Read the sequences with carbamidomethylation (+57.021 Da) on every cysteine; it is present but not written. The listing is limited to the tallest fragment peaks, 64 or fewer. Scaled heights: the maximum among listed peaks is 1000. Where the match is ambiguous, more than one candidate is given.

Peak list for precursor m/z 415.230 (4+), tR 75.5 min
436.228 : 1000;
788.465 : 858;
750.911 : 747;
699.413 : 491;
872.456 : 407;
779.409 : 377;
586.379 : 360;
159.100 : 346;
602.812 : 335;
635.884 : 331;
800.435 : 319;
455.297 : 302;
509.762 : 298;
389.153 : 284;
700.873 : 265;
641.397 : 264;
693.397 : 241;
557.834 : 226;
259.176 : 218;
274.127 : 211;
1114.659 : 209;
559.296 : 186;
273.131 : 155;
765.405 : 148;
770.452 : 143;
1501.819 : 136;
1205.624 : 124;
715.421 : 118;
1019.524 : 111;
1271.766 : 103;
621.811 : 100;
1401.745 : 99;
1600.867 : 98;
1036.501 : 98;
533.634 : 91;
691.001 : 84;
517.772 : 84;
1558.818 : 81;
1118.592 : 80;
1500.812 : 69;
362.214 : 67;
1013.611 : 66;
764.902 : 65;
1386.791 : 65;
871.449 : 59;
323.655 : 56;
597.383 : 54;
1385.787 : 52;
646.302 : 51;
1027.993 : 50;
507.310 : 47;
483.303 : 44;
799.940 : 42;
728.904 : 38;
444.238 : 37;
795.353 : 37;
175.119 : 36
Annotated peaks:
mz,ion
159.100,z1
175.119,y1
259.176,c2
273.131,z4^2
274.127,z2
323.655,z5^2
389.153,z3
436.228,z7^2
455.297,c4
507.310,c9^2
509.762,z8^2
557.834,c10^2
559.296,z9^2
602.812,z10^2
635.884,c11^2
641.397,c6
646.302,z5
693.397,c12^2
700.873,z12^2
750.911,c13^2
764.902,z13^2
788.465,c7
871.449,z7
872.456,z7+H
1013.611,c9
1019.524,z8+H
1114.659,c10
1118.592,z9+H
1205.624,z10+H
1385.787,c12
1386.791,c12+i
1401.745,z12+H
1500.812,c13
Putative IDs:
1. LQVPSVFKPTRDDR, 99%
Calculated monoisotopic mass: 1656.8948 Da
Matched intensity: 71%
Bond coverage: 11 of 13
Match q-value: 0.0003

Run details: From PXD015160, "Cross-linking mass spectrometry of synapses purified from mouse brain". The material is from Mus musculus. Cross-linking mass spectrometry of mouse hippocampal synaptosomes cross-linked with DSSO to map synaptic protein complexes. Three biologically independent replicates were analysed, each fractionated by strong cation exchange. Synaptosomes cross-linked with 1 mM DSSO, urea denaturation, DTT/iodoacetamide, Lys-C and trypsin digestion, C18 desalting, SCX fractionation; C18 reversed-phase LC, Orbitrap Fusion CID-MS2-MS3-ETD-MS2. Conditions of this sample: material: hippocampal synaptosomes; treatment: DSSO cross-linking. Proteins were cut into peptides with trypsin. Instrument: LTQ Orbitrap (fragmentation by ETD).